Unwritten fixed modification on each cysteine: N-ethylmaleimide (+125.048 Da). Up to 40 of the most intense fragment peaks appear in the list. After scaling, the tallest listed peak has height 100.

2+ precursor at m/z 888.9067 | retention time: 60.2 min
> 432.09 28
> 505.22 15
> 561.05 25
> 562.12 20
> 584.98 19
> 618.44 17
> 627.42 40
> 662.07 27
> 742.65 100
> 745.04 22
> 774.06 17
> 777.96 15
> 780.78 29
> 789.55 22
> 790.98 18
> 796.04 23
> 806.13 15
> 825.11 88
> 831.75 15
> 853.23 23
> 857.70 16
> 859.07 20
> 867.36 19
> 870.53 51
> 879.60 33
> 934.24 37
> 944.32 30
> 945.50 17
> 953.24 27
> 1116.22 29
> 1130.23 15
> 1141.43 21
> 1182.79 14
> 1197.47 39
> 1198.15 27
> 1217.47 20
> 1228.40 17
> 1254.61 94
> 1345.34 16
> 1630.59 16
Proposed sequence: EYTEGPFQYTEGSIR (0.99)
Mods: none
Chemical formula: C79H113N19O28
Calculated monoisotopic mass: 1775.8002 Da
Precursor mass error: -0.8 ppm
Intensity explained: 51%
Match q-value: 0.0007
Precursor neutral mass: 1775.799 Da
Order taken from the database: E1-Y2, T3-E4, P6-F7, G12-R15
Peak labels:
432.09 y4
561.05 y5
627.42 y11(2+)
662.07 y6
742.65 y13(2+)
806.13 b7-H2O
825.11 y7
879.60 parent-H2O(2+)
934.24 b8-H2O
953.24 y8
1197.47 y10
1254.61 y11
1345.34 b11
1630.59 y14-NH3

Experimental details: Digestion was done with trypsin. Run on Orbitrap Fusion Lumos, fragmented with CID. The fragment scans are low resolution (about ±0.5 m/z).